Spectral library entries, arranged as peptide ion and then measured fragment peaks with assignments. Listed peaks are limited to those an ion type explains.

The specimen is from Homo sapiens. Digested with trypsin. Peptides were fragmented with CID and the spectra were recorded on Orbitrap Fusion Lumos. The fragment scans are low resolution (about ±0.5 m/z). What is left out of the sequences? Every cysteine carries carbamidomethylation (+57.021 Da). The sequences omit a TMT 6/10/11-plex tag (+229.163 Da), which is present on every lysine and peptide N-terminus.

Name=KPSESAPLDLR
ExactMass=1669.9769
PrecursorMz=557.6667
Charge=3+
692.5:100 <b9^2>; 529.9:4 <b6^2>; 288.2:27 <y2>
Chance of being right: 99%

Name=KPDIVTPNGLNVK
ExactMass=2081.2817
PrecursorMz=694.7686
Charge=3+
1283.9:8 <y10>; 1112.8:18 <b6>; 1071.7:7 <y8>; 1011.7:10 <b5>;
970.6:36 <y7>; 799.7:6 <b3>; 760.5:6 <y5 iso1>; 759.6:15 <y5>;
662.8:20 <b8^2>; 590.4:13 <y3 iso1>; 589.4:28 <y3>; 587.5:9 <b1>;
557.2:82 <b6^2>; 536.6:13 <y8^2>; 506.6:40 <b5^2>; 486.1:43 <y7^2>;
475.4:11 <y2>; 400.4:100 <b3^2>; 377.4:12 <y1 iso1>; 376.3:53 <y1>
Chance of being right: 99%

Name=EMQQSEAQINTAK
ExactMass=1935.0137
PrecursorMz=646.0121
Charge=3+
1274.7:6 <b9>; 1162.7:5 <b8 iso1>; 1161.7:21 <b8>; 1033.6:11 <b7>;
963.4:3 <b6 iso1>; 962.6:20 <b6>; 903.6:4 <y6>; 833.5:7 <b5>;
775.6:9 <y5>; 772.0:75 <b12-H2O^2>; 757.5:10 <y5-H2O>; 745.4:100 <b11^2>;
736.5:19 <b11-H2O^2>; 695.0:11 <b10^2>; 663.4:20 <y4 iso1>; 662.5:57 <y4>;
637.9:88 <b9^2>; 581.4:52 <b8^2>; 572.4:9 <b8-H2O^2>; 548.4:22 <y3>;
530.4:13 <y3-H2O>; 517.3:55 <b7^2>; 508.4:4 <b7-H2O^2>; 487.8:4 <y7^2>;
481.8:22 <b6^2>; 478.9:12 <y7-H2O^2>; 472.8:21 <b6-H2O^2>; 452.3:3 <y6^2>;
448.3:4 <y2 iso1>; 447.3:52 <y2>; 443.3:6 <y6-H2O^2>; 376.3:53 <y1>
Chance of being right: 99%